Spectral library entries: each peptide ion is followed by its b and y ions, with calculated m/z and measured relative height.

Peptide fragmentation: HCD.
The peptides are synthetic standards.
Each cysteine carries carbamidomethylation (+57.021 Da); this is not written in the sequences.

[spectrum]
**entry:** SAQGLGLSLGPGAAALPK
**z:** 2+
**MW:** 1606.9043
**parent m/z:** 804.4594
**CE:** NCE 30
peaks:
147.113; 16 (y1) / 159.076; 11 (b2) / 244.166; 82 (y2) / 287.135; 14 (b3) / 344.156; 40 (b4) / 357.250; 18 (y3) / 428.287; 11 (y4) / 457.241; 17 (b5)
499.324; 11 (y5) / 514.262; 11 (b6) / 627.346; 17 (b7) / 714.378; 9 (b8) / 724.435; 42 (y8) / 725.425; 14 (y16^2) / 781.457; 100 (y9) / 884.484; 16 (b10)
894.541; 30 (y10) / 981.573; 69 (y11) / 1094.657; 15 (y12) / 1151.678; 74 (y13) / 1264.762; 8 (y14) / 1321.784; 19 (y15)

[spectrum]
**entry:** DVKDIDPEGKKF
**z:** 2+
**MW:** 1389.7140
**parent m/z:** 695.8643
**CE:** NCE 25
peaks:
166.086; 1 (y1) / 215.103; 3 (b2) / 294.181; 22 (y2) / 343.198; 5 (b3) / 422.276; 3 (y3) / 458.225; 19 (b4) / 479.298; 9 (y4) / 524.769; 1 (y9^2)
549.277; 1 (b10^2) / 571.309; 17 (b5) / 588.817; 67 (y10^2) / 608.340; 1 (y5) / 613.325; 58 (b11^2) / 638.351; 59 (y11^2) / 686.336; 80 (b6) / 705.393; 100 (y6)
820.420; 14 (y7) / 912.431; 6 (b8) / 933.504; 11 (y8) / 969.452; 2 (b9) / 1048.531; 21 (y9) / 1097.547; 12 (b10) / 1176.626; 4 (y10)

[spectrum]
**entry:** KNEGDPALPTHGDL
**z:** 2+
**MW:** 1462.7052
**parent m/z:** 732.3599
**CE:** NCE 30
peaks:
132.102; 1 (y1) / 243.145; 8 (b2) / 247.129; 1 (y2) / 304.150; 1 (y3) / 372.188; 8 (b3) / 413.209; 1 (b8^2) / 429.209; 2 (b4) / 441.209; 35 (y4)
460.745; 2 (y9^2) / 512.259; 1 (b10^2) / 542.257; 7 (y5) / 544.236; 67 (b5) / 580.788; 11 (b11^2) / 609.299; 11 (b12^2) / 639.310; 100 (y6) / 641.289; 1 (b6)
666.813; 25 (b13^2) / 668.312; 1 (y13^2) / 712.326; 9 (b7) / 752.394; 13 (y7) / 823.431; 2 (y8) / 825.410; 45 (b8) / 920.484; 54 (y9) / 922.463; 2 (b9)
1023.511; 10 (b10) / 1035.510; 2 (y10) / 1092.532; 6 (y11) / 1160.569; 1 (b11) / 1221.575; 5 (y12) / 1335.618; 7 (y13)

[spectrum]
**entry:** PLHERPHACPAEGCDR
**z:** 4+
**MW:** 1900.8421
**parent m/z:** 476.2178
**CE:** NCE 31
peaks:
175.119; 20 (y1) / 211.144; 2 (b2) / 225.592; 3 (y3^2) / 254.103; 4 (y4^2) / 290.146; 8 (y2) / 366.847; 31 (b9^3) / 399.198; 2 (b10^3) / 402.669; 3 (y7^2)
434.233; 9 (b7^2) / 450.177; 7 (y3) / 469.751; 10 (b8^2) / 507.198; 56 (y4) / 549.767; 100 (b9^2) / 564.576; 3 (y14^3) / 598.293; 4 (b10^2) / 633.347; 2 (b5)
633.812; 13 (b11^2) / 636.241; 51 (y5) / 707.278; 6 (y6) / 804.331; 5 (y7)

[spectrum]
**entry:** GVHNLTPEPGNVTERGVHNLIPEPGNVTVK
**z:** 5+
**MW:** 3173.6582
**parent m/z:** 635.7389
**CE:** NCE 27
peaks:
147.113; 3 (y1) / 157.097; 1 (b2) / 246.181; 2 (y2) / 294.156; 10 (b3) / 311.669; 24 (b6^2) / 347.229; 5 (y3) / 357.711; 27 (y7^2) / 360.195; 30 (b7^2)
408.199; 12 (b4) / 424.717; 24 (b8^2) / 446.297; 1 (y4) / 470.759; 42 (y9^2) / 473.243; 1 (b9^2) / 521.283; 21 (b5) / 527.301; 4 (y10^2) / 534.606; 1 (b15^3)
558.775; 1 (b11^2) / 560.340; 2 (y5) / 617.362; 6 (y6) / 622.331; 62 (b6) / 632.322; 5 (b18^3) / 670.336; 17 (b19^3) / 708.031; 20 (b20^3) / 714.414; 60 (y7)
719.383; 1 (b7) / 744.069; 1 (y21^3) / 745.726; 10 (b21^3) / 776.420; 41 (y22^3) / 778.077; 1 (b22^3) / 801.405; 2 (b15^2) / 819.435; 2 (y23^3) / 821.091; 3 (b23^3)
843.457; 3 (y8) / 848.426; 12 (b8) / 851.786; 21 (y24^3) / 853.442; 1 (b24^3) / 910.463; 1 (b26^3) / 940.510; 100 (y9) / 980.534; 1 (y18^2) / 1053.594; 4 (y10)
1164.127; 4 (y22^2) / 1166.678; 1 (y11)

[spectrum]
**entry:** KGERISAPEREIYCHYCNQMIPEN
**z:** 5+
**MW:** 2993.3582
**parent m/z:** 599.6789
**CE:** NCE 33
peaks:
133.061; 100 (y1) / 186.124; 3 (b2) / 262.103; 8 (y2) / 315.166; 2 (b3) / 359.156; 96 (y3) / 471.267; 5 (b4) / 472.240; 2 (y4) / 563.951; 3 (b14^3)
609.637; 11 (b15^3) / 627.333; 7 (b11^2) / 663.992; 9 (b16^3) / 683.875; 3 (b12^2) / 717.335; 16 (b17^3) / 742.421; 4 (b7) / 755.349; 40 (b18^3) / 765.407; 8 (b13^2)
798.036; 66 (b19^3) / 841.716; 5 (b20^3) / 842.040; 8 (y20^3) / 845.422; 5 (b14^2) / 913.952; 10 (b15^2)

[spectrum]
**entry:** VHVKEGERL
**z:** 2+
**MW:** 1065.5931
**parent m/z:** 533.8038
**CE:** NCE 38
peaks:
237.135; 100 (b2) / 288.203; 8 (y2) / 336.203; 23 (b3) / 474.267; 10 (y4) / 484.270; 24 (y8^2) / 603.310; 21 (y5) / 731.405; 80 (y6) / 830.473; 85 (y7)

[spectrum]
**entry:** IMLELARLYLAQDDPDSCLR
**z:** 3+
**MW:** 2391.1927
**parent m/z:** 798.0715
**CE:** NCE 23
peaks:
175.119; 9 (y1) / 245.132; 55 (b2) / 288.203; 4 (y2) / 358.216; 17 (b3) / 374.176; 48 (y6^2) / 414.244; 1 (b7^2) / 431.690; 7 (y7^2) / 448.234; 5 (y3)
470.786; 9 (b8^2) / 487.258; 18 (b4) / 489.203; 3 (y8^2) / 535.266; 14 (y4) / 552.318; 35 (b9^2) / 553.233; 34 (y9^2) / 588.751; 32 (y10^2) / 600.343; 7 (b5)
608.860; 40 (b10^2) / 644.378; 32 (b11^2) / 645.293; 17 (y11^2) / 650.293; 6 (y5) / 671.380; 4 (b6) / 708.408; 20 (b12^2) / 726.825; 9 (y12^2) / 747.345; 97 (y6)
765.921; 10 (b13^2) / 783.367; 4 (y13^2) / 823.435; 11 (b14^2) / 827.481; 10 (b7) / 861.417; 13 (y14^2) / 862.372; 49 (y7) / 871.961; 2 (b15^2) / 896.936; 28 (y15^2)
940.565; 29 (b8) / 953.478; 26 (y16^2) / 977.399; 79 (y8) / 1017.999; 37 (y17^2) / 1074.541; 100 (y18^2) / 1103.628; 52 (b9) / 1140.062; 13 (y19^2) / 1176.495; 32 (y10)
1216.712; 42 (b10) / 1287.749; 30 (b11) / 1289.579; 9 (y11) / 1415.808; 1 (b12) / 1645.862; 4 (b14)

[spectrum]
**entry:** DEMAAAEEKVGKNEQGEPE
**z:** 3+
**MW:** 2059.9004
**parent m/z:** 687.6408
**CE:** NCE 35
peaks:
148.060; 9 (y1) / 245.077; 50 (b2) / 245.113; 100 (y2) / 374.156; 1 (y3) / 376.117; 14 (b3) / 447.154; 6 (b4) / 518.192; 2 (b5) / 559.236; 1 (y5)
589.229; 1 (b6) / 630.300; 1 (b12^2) / 672.326; 1 (y12^2) / 772.365; 1 (y14^2) / 807.884; 1 (y15^2) / 843.402; 3 (y16^2) / 908.923; 1 (y17^2) / 987.438; 1 (y9)
1086.506; 1 (y10) / 1214.601; 1 (y11)

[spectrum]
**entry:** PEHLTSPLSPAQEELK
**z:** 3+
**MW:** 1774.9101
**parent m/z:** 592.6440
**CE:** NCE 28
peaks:
147.113; 9 (y1) / 227.103; 4 (b2) / 260.197; 10 (y2) / 289.650; 2 (b5^2) / 333.166; 6 (b6^2) / 359.193; 3 (y6^2) / 381.693; 45 (b7^2) / 389.239; 2 (y3)
407.719; 100 (y7^2) / 438.235; 17 (b8^2) / 451.235; 28 (y8^2) / 477.246; 5 (b4) / 481.751; 21 (b9^2) / 507.777; 1 (y9^2) / 518.282; 6 (y4) / 530.277; 3 (b10^2)
556.303; 8 (y10^2) / 565.796; 1 (b11^2) / 578.293; 9 (b5) / 646.341; 12 (y5) / 650.343; 2 (y12^2) / 665.325; 32 (b6) / 694.346; 3 (b13^2) / 717.378; 17 (y6)
762.378; 2 (b7) / 814.430; 75 (y7) / 875.462; 16 (b8) / 901.463; 38 (y8) / 962.494; 13 (b9) / 1014.547; 3 (y9)

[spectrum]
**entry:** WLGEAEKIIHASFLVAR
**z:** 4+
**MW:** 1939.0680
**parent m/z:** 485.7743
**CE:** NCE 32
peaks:
175.119; 32 (y1) / 246.156; 25 (y2) / 345.224; 56 (y3) / 450.756; 25 (y8^2) / 458.309; 49 (y4) / 485.621; 21 (y13^3) / 528.635; 4 (y14^3) / 547.642; 55 (y15^3)
563.840; 13 (y10^2) / 585.337; 55 (y16^3) / 605.377; 50 (y5) / 627.888; 19 (y11^2) / 692.409; 100 (y6) / 727.928; 27 (y13^2) / 763.446; 56 (y7) / 792.449; 5 (y14^2)
820.960; 31 (y15^2) / 900.505; 17 (y8) / 1013.589; 9 (y9) / 1126.673; 4 (y10)

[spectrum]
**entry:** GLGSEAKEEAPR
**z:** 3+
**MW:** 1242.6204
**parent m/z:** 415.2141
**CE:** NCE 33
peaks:
136.589; 1 (y2^2) / 171.113; 27 (b2) / 175.119; 12 (y1) / 228.134; 3 (b3) / 272.172; 21 (y2) / 343.209; 36 (y3) / 365.198; 20 (y6^2) / 400.717; 26 (y7^2)
465.238; 7 (y8^2) / 472.251; 45 (y4) / 508.754; 17 (y9^2) / 537.265; 88 (y10^2) / 593.807; 1 (y11^2) / 601.294; 100 (y5) / 729.389; 47 (y6) / 800.426; 36 (y7)
929.469; 7 (y8)